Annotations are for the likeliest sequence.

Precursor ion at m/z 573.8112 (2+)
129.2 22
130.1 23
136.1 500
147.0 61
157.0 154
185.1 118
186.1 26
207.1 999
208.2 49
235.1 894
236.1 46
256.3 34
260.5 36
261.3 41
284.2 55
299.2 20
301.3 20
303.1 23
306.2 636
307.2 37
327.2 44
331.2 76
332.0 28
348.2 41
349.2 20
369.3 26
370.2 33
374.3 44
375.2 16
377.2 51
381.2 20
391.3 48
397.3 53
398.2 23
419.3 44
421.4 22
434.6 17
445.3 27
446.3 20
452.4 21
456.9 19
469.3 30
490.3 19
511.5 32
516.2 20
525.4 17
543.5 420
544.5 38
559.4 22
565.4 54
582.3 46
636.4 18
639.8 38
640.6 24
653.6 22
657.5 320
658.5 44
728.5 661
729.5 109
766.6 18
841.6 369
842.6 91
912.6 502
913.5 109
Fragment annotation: y1-H2O at 129.2; y1-NH3 at 130.1; Imm-Y at 136.1; a2 at 207.1; b2 at 235.1; b3 at 306.2; y3 at 331.2; a4 at 391.3; b4 at 419.3; y8++ at 421.4; b5 at 490.3; y5 at 543.5; y5 13C at 544.5; y6 at 657.5; y6 13C at 658.5; y7 at 728.5; y7 13C at 729.5; y8 at 841.6; y8 13C at 842.6; y9 at 912.6; y9 13C at 913.5
Top hit: AYALANPDALK (prob. 99%)
Formula: C52H83N13O16
Bond coverage: 6 of 10
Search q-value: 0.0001
Observed mass: 1145.608 Da
Order taken from the database: A1-Y2, P7-D8, A9-K11

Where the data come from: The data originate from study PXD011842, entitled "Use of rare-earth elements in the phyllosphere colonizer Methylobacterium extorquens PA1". This one is from Methylorubrum extorquens PA1. Protein digestion was performed with trypsin. MS2 spectra: HCD, acquired on Orbitrap Fusion. Fragments were measured at unit resolution, so match them within 0.5 m/z.